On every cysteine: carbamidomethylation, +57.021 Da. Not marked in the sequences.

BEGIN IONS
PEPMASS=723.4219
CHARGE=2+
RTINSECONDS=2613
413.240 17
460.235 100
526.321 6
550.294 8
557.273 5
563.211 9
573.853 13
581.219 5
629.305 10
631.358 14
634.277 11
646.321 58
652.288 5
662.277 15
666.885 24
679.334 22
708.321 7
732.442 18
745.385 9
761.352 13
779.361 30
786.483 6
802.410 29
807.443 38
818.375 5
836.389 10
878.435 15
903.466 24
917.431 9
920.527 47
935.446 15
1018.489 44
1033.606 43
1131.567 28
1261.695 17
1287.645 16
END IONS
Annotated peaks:
m/z 550.29: y4
m/z 679.33: y5 +E
m/z 807.44: y6 +K
m/z 920.53: y7 +L
m/z 1033.61: y8 +L
m/z 573.85: y9++ +I
m/z 1261.70: y10 +D
m/z 631.36: y10++
m/z 666.89: y11++ +A
m/z 413.24: b4
m/z 526.32: b5 +L
Match: IADILLKEVFER [0.99]
Cleavages seen: 8 of 11
Measured neutral mass: 1444.829 Da
Peptide ends: one end was not made by the enzyme

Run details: This sample is of Arabidopsis thaliana origin. Experimental condition: material: rosette leaf, StrepTactin affinity eluate. The peptides come from proteins digested with trypsin. Instrument | Q Exactive.